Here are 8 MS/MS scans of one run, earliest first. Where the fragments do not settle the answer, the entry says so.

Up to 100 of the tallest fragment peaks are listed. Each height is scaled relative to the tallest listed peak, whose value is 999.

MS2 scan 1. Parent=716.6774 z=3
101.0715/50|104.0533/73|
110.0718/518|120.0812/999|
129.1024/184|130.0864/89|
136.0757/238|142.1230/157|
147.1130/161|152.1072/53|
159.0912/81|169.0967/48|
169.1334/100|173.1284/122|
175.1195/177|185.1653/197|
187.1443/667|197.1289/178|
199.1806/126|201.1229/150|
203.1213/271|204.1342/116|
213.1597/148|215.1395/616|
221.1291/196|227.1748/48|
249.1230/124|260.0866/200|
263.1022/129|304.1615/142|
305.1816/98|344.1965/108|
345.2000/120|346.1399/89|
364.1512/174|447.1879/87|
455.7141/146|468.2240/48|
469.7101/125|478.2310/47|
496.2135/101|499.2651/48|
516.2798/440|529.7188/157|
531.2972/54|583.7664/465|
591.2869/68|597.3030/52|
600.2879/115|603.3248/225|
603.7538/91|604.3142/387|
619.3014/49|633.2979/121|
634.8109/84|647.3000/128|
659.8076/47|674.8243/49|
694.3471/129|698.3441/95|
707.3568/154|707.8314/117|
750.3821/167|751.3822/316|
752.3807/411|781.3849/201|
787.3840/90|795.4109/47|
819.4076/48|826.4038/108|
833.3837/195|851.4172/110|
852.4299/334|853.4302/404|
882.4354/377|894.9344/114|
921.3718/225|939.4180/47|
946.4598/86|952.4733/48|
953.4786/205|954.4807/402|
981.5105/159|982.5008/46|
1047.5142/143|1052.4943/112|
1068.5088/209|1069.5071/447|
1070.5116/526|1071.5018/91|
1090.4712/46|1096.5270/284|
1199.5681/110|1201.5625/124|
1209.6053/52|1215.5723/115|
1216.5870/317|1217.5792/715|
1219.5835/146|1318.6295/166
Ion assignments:
* 175.12 = y1 +R
* 531.30 = y5
* 694.35 = y6 +Y
* 781.38 = y7 +S
* 882.44 = y8 +T
* 981.51 = y9 +V
* 1096.53 = y10 +D
* 1209.61 = y11 +L
* 826.40 = y15^2
* 894.93 = y16^2 +H
* 260.09 = b3 +SGD
* 496.21 = b5 +VH
* 469.71 = b9^2
* 583.77 = b11^2 +LD
* 633.30 = b12^2 +V
* 674.82 = b13-18^2
* 346.14 = int(YAE-18)
* 364.15 = int(YAE)
* 110.07 = immonium H
* 120.08 = immonium F
* 136.08 = immonium Y
Peptide call: SGDVHFGTHLDVTSYAEGVR via the M+1 peak
Certainty: 0.99
Other contenders: none found

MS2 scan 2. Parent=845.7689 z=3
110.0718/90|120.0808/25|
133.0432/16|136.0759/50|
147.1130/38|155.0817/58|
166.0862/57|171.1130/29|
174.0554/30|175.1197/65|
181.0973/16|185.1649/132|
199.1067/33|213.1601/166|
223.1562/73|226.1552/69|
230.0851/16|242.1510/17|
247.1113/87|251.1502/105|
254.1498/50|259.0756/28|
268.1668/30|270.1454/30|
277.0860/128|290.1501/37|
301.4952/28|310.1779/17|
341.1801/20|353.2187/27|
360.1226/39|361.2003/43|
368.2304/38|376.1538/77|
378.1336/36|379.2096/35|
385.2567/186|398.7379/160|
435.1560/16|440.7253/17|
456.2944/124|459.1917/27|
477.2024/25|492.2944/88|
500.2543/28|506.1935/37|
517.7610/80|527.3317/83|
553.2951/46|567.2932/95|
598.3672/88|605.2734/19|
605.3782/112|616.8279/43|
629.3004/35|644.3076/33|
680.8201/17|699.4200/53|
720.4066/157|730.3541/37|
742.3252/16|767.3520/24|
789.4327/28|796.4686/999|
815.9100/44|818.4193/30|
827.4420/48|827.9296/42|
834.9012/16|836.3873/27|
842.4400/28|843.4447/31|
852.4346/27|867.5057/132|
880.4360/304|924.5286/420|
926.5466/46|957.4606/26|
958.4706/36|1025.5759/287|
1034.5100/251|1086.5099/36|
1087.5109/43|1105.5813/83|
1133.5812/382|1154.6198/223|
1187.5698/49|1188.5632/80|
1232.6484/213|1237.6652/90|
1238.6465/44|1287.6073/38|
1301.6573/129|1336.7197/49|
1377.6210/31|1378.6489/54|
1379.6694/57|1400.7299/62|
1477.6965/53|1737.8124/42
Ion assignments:
* 175.12 = y1 +R
* 385.26 = y3 +PL
* 456.29 = y4 +A
* 527.33 = y5 +A
* 598.37 = y6 +A
* 699.42 = y7 +T
* 796.47 = y8 +P
* 398.74 = y8^2
* 867.51 = y9 +A
* 924.53 = y10 +G
* 1025.58 = y11 +T
* 1154.62 = y12 +E
* 1301.66 = y13 +M[+15.9949]
* 1400.73 = y14 +V
* 827.44 = y17^2 +PGV
* 251.15 = b2 +HI
* 379.21 = b3 +Q
* 492.29 = b4 +L
* 605.38 = b5 +L
* 720.41 = b6 +D
* 880.44 = b7 +C[+57.0215]
* 440.73 = b7^2
* 1034.51 = b9 +PG
* 517.76 = b9^2
* 1133.58 = b10 +V
* 567.29 = b10^2
* 1232.65 = b11 +V
* 616.83 = b11^2
* 368.23 = y3-17
* 1336.72 = y14-64
* 361.20 = b3-18
* 223.16 = a2
* 1105.58 = a10
* 155.08 = int(PG)
* 171.11 = int(PT-28)
* 181.10 = int(PT-18)
* 199.11 = int(PT)
* 242.15 = int(IQ)
* 247.11 = int(VM[+15.9949])
* 254.15 = int(PGV)
* 259.08 = int(M[+15.9949]E-18)
* 270.15 = int(APT)
* 277.09 = int(M[+15.9949]E)
* 341.18 = int(APTA)
* 353.22 = int(PGVV)
* 360.12 = int(M[+15.9949]ET-18)
* 376.15 = int(VM[+15.9949]E)
* 378.13 = int(M[+15.9949]ET)
* 435.16 = int(M[+15.9949]ETG)
* 477.20 = int(VM[+15.9949]ET)
* 500.25 = int(PGVVM[+15.9949])
* 629.30 = int(PGVVM[+15.9949]E)
* 110.07 = immonium H
* 133.04 = immonium C(cam)
Peptide call: HIQLLDC[+57.0215]PGVVM[+15.9949]ETGAPTAAAPLR via the M+2 peak
Certainty: 0.99
Other contenders: none found

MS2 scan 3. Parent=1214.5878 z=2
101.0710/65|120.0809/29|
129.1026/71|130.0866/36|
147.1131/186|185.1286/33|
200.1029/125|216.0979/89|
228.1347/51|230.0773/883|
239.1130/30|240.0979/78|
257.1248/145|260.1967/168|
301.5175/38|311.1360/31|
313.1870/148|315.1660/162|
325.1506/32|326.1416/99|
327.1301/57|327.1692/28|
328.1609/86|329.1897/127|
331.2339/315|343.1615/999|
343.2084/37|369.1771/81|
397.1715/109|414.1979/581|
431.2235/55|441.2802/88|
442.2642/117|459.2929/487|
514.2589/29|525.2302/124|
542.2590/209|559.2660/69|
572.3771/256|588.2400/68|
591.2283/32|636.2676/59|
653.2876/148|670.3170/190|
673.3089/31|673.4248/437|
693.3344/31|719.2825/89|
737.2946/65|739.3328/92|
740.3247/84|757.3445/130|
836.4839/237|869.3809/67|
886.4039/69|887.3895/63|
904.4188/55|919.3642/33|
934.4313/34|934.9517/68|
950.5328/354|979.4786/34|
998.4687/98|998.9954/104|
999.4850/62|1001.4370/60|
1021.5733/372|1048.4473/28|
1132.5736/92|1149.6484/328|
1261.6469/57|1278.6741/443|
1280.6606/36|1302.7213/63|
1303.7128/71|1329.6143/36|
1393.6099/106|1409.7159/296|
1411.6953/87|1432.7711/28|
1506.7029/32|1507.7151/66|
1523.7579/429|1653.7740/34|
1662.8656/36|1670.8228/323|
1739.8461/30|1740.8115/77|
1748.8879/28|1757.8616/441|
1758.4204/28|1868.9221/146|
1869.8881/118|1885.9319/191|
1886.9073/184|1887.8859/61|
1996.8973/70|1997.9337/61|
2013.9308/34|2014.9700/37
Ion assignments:
* 147.11 = y1 +K
* 260.20 = y2 +L
* 331.23 = y3 +A
* 459.29 = y4 +Q
* 572.38 = y5 +I
* 673.42 = y6 +T
* 836.48 = y7 +Y
* 950.53 = y8 +N
* 1021.57 = y9 +A
* 1278.67 = y11 +EQ
* 1409.72 = y12 +M
* 1523.76 = y13 +N
* 1670.82 = y14 +F
* 1757.86 = y15 +S
* 1885.93 = y16 +Q
* 230.08 = b2 +DN
* 343.16 = b3 +L
* 414.20 = b4 +A
* 542.26 = b5 +Q
* 670.32 = b6 +Q
* 757.34 = b7 +S
* 904.42 = b8 +F
* 129.10 = y1-18
* 130.09 = y1-17
* 441.28 = y4-18
* 442.26 = y4-17
* 1261.65 = y11-17
* 1653.77 = y14-17
* 1739.85 = y15-18
* 1740.81 = y15-17
* 934.95 = y16-17^2
* 325.15 = b3-18
* 397.17 = b4-17
* 525.23 = b5-17
* 653.29 = b6-17
* 739.33 = b7-18
* 740.32 = b7-17
* 886.40 = b8-18
* 887.39 = b8-17
* 1001.44 = b9-17
* 315.17 = a3
* 514.26 = a5
* 185.13 = int(LA)
* 200.10 = int(AQ)
* 216.10 = int(QS)
* 228.13 = int(NL)
* 257.12 = int(QQ)
* 313.19 = int(LAQ)
* 328.16 = int(AQQ)
* 101.07 = immonium Q
* 120.08 = immonium F
Peptide call: DNLAQQSFNMEQANYTIQALK via the M+1 peak
Certainty: 0.99
Other contenders: none found

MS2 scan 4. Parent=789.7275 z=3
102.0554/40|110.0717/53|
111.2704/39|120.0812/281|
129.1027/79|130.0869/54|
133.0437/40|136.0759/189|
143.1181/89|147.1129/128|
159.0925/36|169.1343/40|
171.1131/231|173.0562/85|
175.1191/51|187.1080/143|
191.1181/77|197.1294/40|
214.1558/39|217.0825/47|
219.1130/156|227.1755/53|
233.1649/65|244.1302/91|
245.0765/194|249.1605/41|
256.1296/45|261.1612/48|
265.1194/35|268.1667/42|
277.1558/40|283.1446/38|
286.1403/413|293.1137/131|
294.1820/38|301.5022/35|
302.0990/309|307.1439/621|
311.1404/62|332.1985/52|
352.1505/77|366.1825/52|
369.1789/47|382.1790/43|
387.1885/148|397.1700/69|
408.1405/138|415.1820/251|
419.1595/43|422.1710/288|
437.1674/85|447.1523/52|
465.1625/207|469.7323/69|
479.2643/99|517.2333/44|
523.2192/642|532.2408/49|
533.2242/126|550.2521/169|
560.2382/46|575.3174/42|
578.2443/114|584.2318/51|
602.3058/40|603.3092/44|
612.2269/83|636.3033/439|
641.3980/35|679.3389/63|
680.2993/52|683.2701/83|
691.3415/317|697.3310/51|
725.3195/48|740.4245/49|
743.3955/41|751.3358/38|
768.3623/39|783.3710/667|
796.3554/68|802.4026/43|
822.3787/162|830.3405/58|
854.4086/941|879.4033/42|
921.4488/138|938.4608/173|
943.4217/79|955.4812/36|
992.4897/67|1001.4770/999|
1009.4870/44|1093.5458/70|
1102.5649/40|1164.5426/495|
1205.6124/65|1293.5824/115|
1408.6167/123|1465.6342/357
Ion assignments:
* 147.11 = y1 +K
* 294.18 = y2 +F
* 479.26 = y4 +GQ
* 691.34 = y6 +PD
* 822.38 = y7 +M
* 921.45 = y8 +V
* 992.49 = y9 +A
* 1093.55 = y10 +T
* 219.11 = b2 +AF
* 332.20 = b3 +I
* 575.32 = b5 +GK[+58.0055]
* 743.40 = b7 +PA
* 955.48 = b9 +PD
* 1102.56 = b10 +F
* 602.31 = b11^2 +T
* 129.10 = y1-18
* 130.09 = y1-17
* 277.16 = y2-17
* 1009.49 = y19-18^2
* 938.46 = b9-17
* 469.73 = b9-17^2
* 679.34 = b13-18^2
* 191.12 = a2
* 120.08 = immonium F
Peptide call: AFIGK[+58.0055]PAPDFTATAVMPDGQFK
Certainty: 0.70
Other contenders: something unlisted (confidence 0.30)

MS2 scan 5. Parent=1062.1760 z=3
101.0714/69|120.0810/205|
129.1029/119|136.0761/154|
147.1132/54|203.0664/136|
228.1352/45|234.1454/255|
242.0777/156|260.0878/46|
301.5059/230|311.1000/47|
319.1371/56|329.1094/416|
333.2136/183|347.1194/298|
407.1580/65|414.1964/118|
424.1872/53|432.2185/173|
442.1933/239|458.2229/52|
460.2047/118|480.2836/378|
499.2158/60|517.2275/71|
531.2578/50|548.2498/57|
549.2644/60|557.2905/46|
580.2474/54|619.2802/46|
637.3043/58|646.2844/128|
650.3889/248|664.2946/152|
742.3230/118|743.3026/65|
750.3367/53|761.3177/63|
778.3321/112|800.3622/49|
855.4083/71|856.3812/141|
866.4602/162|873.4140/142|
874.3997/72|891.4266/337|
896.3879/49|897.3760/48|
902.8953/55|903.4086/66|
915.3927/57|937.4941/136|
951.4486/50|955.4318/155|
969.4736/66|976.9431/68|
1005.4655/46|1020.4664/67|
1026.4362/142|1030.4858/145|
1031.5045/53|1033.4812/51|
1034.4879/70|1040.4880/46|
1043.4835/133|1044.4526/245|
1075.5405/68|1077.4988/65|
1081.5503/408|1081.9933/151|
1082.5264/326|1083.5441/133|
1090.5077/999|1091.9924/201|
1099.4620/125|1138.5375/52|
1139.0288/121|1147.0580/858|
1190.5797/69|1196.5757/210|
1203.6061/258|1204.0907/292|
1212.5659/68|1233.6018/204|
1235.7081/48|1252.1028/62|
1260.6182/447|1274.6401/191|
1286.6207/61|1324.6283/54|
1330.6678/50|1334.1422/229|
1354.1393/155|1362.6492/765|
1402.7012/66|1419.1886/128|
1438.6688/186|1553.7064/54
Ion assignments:
* 147.11 = y1 +K
* 234.15 = y2 +S
* 333.21 = y3 +V
* 480.28 = y4 +F
* 650.39 = y6 +GI
* 866.46 = y8 +SE
* 937.49 = y9 +A
* 1081.55 = y11 +GS
* 1196.58 = y12 +D
* 1324.63 = y13 +Q
* 1438.67 = y14 +N
* 1553.71 = y15 +D
* 955.43 = y18^2 +PC[+57.0215]V
* 1033.48 = y19^2 +R
* 1090.51 = y21^2 +GG
* 1147.06 = y22^2 +I
* 1203.61 = y23^2 +I
* 1260.62 = y24^2 +N
* 1334.14 = y25^2 +F
* 1362.65 = y26^2 +G
* 1419.19 = y27^2 +L
* 203.07 = b2 +DS
* 260.09 = b3 +G
* 347.12 = b4 +S
* 460.20 = b5 +L
* 517.23 = b6 +G
* 664.29 = b7 +F
* 778.33 = b8 +N
* 891.43 = b9 +I
* 1274.64 = b13
* 873.41 = b17^2
* 129.10 = y1-18
* 1081.99 = y21-17^2
* 1138.54 = y22-17^2
* 1252.10 = y24-17^2
* 1354.14 = y26-17^2
* 242.08 = b3-18
* 329.11 = b4-18
* 442.19 = b5-18
* 499.22 = b6-18
* 646.28 = b7-18
* 761.32 = b8-17
* 874.40 = b9-17
* 1043.48 = b20-17^2
* 750.34 = a8
* 228.14 = int(NI)
* 319.14 = int(GFN)
* 101.07 = immonium Q
* 120.08 = immonium F
Peptide call: DSGSLGFNIIGGRPC[+57.0215]VDNQDGSASEGIFVSK via the M+1 peak
Certainty: 0.99
Other contenders: none found

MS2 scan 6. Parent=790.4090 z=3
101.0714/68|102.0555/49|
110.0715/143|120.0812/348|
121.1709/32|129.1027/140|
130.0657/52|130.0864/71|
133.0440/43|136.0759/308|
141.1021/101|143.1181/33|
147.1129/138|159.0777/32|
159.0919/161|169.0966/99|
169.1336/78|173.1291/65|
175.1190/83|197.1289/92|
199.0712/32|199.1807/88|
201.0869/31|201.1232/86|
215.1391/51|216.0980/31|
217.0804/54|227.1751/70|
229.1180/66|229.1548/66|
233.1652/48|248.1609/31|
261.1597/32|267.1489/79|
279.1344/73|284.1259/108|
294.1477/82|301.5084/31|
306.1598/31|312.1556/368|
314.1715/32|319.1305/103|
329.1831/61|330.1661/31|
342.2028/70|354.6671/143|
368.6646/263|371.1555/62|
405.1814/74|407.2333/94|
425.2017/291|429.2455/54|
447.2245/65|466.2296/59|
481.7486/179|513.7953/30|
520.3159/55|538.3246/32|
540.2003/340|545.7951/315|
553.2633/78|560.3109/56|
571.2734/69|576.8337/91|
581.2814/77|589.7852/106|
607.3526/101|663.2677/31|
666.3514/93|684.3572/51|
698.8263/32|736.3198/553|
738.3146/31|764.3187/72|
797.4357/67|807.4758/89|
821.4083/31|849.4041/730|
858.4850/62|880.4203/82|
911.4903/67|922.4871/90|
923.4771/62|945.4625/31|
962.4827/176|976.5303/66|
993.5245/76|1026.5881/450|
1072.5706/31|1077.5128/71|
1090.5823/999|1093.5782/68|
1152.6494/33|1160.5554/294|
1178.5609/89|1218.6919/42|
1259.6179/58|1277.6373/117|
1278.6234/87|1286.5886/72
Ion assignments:
* 147.11 = y1 +K
* 294.15 = y2 +M[+15.9949]
* 407.23 = y3 +L
* 520.32 = y4 +I
* 607.35 = y5 +S
* 807.48 = y7 +SL
* 922.49 = y8 +D
* 993.52 = y9 +A
* 1090.58 = y10 +P
* 545.80 = y10^2
* 540.20 = b4
* 319.13 = b5^2 +P
* 736.32 = b6 +V
* 368.66 = b6^2
* 849.40 = b7 +I
* 425.20 = b7^2
* 962.48 = b8 +I
* 481.75 = b8^2
* 1077.51 = b9 +D
* 1178.56 = b10 +T
* 589.79 = b10^2
* 1277.64 = b11 +V
* 129.10 = y1-18
* 130.09 = y1-17
* 1026.59 = y10-64
* 1072.57 = y10-18
* 513.80 = y10-64^2
* 945.46 = b8-17
* 1160.56 = b10-18
* 581.28 = b10-17^2
* 1259.62 = b11-18
* 821.41 = a7
* 141.10 = int(PA-28)
* 169.10 = int(PA)
* 169.13 = int(PV-28)
* 173.13 = int(TV-28)
* 197.13 = int(PV)
* 199.07 = int(DT-18)
* 199.18 = int(II-28)
* 201.12 = int(TV)
* 217.08 = int(DT)
* 227.18 = int(II)
* 229.12 = int(ID)
* 284.13 = int(PAD)
* 312.16 = int(IDT-18)
* 330.17 = int(IDT)
* 342.20 = int(IID)
* 371.16 = int(PADS)
* 538.32 = int(PVIID)
* 571.27 = int(PADSLS)
* 101.07 = immonium Q
* 110.07 = immonium H
* 133.04 = immonium C(cam)
Peptide call: HC[+57.0215]NQPVIIDTVPADSLSILM[+15.9949]K via the M+2 peak
Certainty: 0.99
Other contenders: none found

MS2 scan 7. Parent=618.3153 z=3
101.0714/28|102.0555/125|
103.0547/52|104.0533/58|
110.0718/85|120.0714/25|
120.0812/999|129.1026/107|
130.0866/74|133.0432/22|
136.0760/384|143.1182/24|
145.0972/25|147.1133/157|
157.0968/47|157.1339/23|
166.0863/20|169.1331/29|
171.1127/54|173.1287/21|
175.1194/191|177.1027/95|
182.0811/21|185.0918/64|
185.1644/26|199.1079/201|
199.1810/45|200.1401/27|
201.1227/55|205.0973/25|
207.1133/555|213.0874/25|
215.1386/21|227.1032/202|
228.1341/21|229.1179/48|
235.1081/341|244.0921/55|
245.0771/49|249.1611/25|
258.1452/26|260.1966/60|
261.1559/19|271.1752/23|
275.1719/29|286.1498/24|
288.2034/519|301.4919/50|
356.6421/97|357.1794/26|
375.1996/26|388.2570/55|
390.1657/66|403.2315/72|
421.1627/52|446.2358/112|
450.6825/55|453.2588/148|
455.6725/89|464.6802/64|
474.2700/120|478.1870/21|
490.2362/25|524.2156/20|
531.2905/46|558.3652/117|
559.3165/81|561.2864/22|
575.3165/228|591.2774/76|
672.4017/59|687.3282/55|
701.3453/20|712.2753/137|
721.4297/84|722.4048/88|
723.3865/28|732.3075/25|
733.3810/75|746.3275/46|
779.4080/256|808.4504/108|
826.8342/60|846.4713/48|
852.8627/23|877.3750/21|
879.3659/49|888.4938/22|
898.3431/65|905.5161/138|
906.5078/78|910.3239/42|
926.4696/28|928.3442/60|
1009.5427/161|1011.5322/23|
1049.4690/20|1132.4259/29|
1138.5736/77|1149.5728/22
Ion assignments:
* 147.11 = y1 +K
* 275.17 = y2 +Q
* 388.26 = y3 +L
* 558.37 = y5 +GL
* 721.43 = y6 +Y
* 808.45 = y7 +S
* 905.52 = y8 +P
* 453.26 = y8^2
* 1149.57 = y10 +DE
* 235.11 = b2 +SF
* 478.19 = b4 +EN
* 591.28 = b5 +L
* 129.10 = y1-18
* 130.09 = y1-17
* 258.15 = y2-17
* 271.18 = y5-17^2
* 888.49 = y8-17
* 687.33 = b6-17
* 207.11 = a2
* 357.18 = int(ENL)
* 101.07 = immonium Q
* 102.06 = immonium E
* 120.08 = immonium F
* 136.08 = immonium Y
Peptide call: SFENLLDEPSYGLLQK
Certainty: 0.99
Other contenders: none found

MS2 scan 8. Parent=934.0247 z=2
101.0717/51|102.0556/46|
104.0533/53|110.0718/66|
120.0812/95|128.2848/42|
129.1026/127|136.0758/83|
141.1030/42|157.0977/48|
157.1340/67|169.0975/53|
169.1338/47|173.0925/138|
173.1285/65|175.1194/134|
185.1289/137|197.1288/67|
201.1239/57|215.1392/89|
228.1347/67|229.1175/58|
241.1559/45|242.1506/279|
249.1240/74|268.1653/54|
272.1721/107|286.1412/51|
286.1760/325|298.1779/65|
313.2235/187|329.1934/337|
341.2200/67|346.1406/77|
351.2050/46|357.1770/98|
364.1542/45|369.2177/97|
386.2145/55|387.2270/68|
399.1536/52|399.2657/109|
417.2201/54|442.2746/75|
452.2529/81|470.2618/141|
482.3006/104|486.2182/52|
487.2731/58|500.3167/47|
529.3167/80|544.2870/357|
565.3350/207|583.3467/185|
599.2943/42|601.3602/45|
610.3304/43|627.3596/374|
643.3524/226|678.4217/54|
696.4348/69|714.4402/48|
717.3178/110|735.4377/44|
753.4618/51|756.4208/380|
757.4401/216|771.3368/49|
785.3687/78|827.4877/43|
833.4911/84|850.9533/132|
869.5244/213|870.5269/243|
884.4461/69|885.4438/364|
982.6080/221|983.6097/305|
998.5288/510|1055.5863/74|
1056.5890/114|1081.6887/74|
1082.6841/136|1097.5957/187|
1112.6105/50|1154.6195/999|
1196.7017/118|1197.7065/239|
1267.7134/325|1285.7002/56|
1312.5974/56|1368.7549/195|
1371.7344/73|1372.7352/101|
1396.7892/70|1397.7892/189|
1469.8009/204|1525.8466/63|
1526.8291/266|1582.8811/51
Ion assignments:
* 175.12 = y1 +R
* 272.17 = y2 +P
* 386.21 = y3 +N
* 544.29 = y5 +GT
* 643.35 = y6 +V
* 869.52 = y8 +LL
* 982.61 = y9 +L
* 1081.69 = y10 +V
* 1196.70 = y11 +D
* 1396.79 = y13 +EA
* 1525.85 = y14 +E
* 185.13 = b2 +IA
* 242.15 = b3 +G
* 341.22 = b4 +V
* 470.26 = b5 +E
* 785.37 = b8 +EAD
* 884.45 = b9 +V
* 452.25 = b5-18
* 157.13 = a2
* 313.22 = a4
* 228.13 = int(AGV)
* 286.14 = int(GVE)
* 357.18 = int(AGVE)
* 102.06 = immonium E
* 870.53 = y8 13C
* 885.44 = b9 13C
* 983.61 = y9 13C
* 1082.68 = y10 13C
* 1197.71 = y11 13C
* 1397.79 = y13 13C
Peptide call: IAGVEEADVLLLVGTNPR via the M+1 peak
Certainty: 0.85
Other contenders: IAGVEEADVILLVGTNPR via the M+1 peak (confidence 0.10)

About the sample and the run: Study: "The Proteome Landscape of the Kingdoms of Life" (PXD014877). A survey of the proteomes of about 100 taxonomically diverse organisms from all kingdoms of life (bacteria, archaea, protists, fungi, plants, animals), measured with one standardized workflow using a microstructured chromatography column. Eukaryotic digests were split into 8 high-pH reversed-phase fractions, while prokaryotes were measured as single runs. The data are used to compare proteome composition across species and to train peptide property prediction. Experimental condition: organism: Gallus gallus; fraction: high-pH fraction 7. The peptides result from digestion with trypsin. Instrument = Q Exactive; fragmentation = HCD.